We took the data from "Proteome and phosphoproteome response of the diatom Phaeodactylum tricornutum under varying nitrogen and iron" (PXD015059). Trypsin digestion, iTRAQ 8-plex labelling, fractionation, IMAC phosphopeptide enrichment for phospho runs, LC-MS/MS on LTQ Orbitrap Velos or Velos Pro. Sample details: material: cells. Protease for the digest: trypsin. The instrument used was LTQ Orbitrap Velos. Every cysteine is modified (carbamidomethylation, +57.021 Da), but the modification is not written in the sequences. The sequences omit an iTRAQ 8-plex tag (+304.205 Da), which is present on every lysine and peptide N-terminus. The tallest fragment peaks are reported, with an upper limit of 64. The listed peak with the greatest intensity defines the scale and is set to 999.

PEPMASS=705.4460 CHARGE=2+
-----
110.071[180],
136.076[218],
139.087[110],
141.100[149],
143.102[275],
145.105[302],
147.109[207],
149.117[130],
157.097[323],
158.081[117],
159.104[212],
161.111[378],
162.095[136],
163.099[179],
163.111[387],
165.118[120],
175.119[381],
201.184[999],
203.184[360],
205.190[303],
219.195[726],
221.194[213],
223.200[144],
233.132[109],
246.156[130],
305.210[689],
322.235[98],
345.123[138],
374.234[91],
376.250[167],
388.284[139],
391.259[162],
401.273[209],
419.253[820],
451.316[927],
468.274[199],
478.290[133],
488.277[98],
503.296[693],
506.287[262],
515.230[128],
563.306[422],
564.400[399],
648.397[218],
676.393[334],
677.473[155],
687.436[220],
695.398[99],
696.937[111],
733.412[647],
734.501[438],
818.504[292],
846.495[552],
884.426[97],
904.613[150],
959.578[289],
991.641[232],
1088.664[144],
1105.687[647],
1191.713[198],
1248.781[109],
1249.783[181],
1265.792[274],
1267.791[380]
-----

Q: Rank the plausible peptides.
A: NSGLGLLK (confidence 0.99)

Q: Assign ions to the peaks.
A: 451.316: y1; 564.400: y2; 734.501: y4; 904.613: y6; 991.641: y7; 419.253: b1; 506.287: b2; 563.306: b3; 676.393: b4; 733.412: b5; 846.495: b6; 959.578: b7; 488.277: b2-H2O; 391.259: a1; 478.290: a2; 648.397: a4; 818.504: a6; 696.937: precursor-NH3²⁺; 305.210: intact tag

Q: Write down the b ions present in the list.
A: b1, b2, b3, b4, b5, b6 and b7.

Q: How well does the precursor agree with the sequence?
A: theoretical_mz=705.4504; error=-6.3 ppm.

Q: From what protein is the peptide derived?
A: Thioredoxin domain-containing protein (PTTT1_LOCUS926, A0A8J9T430), residues 154 to 161.